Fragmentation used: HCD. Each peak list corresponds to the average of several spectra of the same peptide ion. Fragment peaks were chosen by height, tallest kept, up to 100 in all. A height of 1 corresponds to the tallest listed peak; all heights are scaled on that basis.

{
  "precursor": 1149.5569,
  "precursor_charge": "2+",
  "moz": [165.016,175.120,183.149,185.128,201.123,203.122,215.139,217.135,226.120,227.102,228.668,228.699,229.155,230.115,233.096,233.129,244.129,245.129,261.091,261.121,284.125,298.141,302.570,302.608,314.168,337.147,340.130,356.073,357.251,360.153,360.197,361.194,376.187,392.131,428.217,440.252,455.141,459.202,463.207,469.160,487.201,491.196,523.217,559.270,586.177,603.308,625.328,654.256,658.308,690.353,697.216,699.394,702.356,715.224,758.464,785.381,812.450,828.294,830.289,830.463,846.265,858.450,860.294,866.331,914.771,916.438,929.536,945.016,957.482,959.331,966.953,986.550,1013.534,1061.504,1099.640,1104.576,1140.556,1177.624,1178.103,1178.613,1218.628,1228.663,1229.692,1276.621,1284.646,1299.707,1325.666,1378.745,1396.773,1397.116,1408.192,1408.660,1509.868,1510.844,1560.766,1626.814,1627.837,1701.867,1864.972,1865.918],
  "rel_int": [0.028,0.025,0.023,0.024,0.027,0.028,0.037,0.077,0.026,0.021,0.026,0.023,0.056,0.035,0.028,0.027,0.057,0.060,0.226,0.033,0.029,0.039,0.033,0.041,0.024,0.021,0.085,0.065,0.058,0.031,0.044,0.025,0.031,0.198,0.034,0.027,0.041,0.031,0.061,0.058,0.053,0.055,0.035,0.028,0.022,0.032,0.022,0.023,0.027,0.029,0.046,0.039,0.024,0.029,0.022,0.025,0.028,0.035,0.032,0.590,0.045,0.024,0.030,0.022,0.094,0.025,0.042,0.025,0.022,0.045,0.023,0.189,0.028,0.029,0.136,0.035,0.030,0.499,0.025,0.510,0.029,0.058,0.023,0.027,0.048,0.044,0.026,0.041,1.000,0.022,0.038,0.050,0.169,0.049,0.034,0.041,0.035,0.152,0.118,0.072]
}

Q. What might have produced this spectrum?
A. {"MEMVYC[Dioxidation]LPAELGVPTTSSPLK": "secure"}

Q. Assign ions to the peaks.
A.
ion	m/z
y(3)	357.251
y(8)	830.463
y(9)	929.536
y(10)	986.550
y(11)	1099.640
y(12)	1228.663
y(13)	1299.707
y(14)	1396.773
y(15)	1509.868
b(2)	261.091
b(3)	392.131
b(4)	491.196
b(5)	654.256
y(8)-H2O	812.450
y(14)-H2O	1378.745
y(16)-NH3	1627.837
a(2)	233.096
a(4)	463.207
p-H2O^2+	1140.556
internal PAE	298.141
internal AEL	314.168
internal EMVY	523.217

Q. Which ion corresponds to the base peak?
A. m/z 1396.773 is labelled y(14), which refers to the last 14 residues (PAELGVPTTSSPLK), charge 1+.

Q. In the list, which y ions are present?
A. y3, y8, y9, y10, y11, y12, y13, y14 and y15.

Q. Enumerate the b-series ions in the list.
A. b2, b3, b4 and b5.